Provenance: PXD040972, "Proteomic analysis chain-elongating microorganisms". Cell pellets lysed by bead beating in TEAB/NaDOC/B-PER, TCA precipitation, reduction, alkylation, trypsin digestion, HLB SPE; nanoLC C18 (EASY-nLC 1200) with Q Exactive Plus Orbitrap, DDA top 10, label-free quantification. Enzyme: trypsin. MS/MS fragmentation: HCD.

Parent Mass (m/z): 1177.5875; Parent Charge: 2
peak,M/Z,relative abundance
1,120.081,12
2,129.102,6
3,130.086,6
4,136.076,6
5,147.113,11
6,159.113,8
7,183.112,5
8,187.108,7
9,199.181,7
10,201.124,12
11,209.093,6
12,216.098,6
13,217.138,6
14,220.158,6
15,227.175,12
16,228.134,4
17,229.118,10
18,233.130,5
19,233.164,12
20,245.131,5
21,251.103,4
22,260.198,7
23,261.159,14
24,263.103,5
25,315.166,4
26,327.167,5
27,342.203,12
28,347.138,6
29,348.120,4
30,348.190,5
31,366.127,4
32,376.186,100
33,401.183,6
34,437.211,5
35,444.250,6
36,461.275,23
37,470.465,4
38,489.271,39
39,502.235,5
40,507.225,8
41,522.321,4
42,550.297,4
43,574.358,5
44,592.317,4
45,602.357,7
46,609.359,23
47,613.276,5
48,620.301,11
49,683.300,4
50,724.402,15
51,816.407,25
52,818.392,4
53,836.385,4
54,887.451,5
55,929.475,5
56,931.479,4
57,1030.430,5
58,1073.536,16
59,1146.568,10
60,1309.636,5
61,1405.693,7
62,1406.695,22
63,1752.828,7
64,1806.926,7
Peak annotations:
* 147.113 = y1
* 260.198 = y2
* 522.321 = y4
* 609.359 = y5
* 887.451 = y7
* 1146.568 = y10
* 1309.636 = y11
* 1406.695 = y12
* 1752.828 = y15
* 261.159 = b2
* 376.186 = b3
* 489.271 = b4
* 602.357 = b5
* 129.102 = y1-H2O
* 130.086 = y1-NH3
* 233.164 = a2
* 348.190 = a3
* 461.275 = a4
* 574.358 = a5
* 199.181 = internal II-CO
* 201.124 = internal DI-CO
* 216.098 = internal NT
* 217.138 = internal IM-CO
* 227.175 = internal II
* 229.118 = internal DI
* 245.131 = internal IM
* 251.103 = internal SY
* 263.103 = internal FD
* 342.203 = internal DII
* 347.138 = internal MNT
* 348.120 = internal YN(+0.98)S-H2O
* 366.127 = internal YN(+0.98)S
* 683.300 = internal PYGTTY
* 120.081 = imm F
* 136.076 = imm Y
Sequences that fit:
- IFDIIMNTPYGTTYN(+0.98)SYVIK [0.98]
Mods: deamidation on N15; Formula: C110H164N22O33S; Precursor mass error: +2.2 ppm; Share of listed intensity explained: 68%; Cleavages seen: 12 of 19; Residues whose order the peaks leave open: I1-F2, M6-T8, G11-T13, Y14-N15, Y17-V18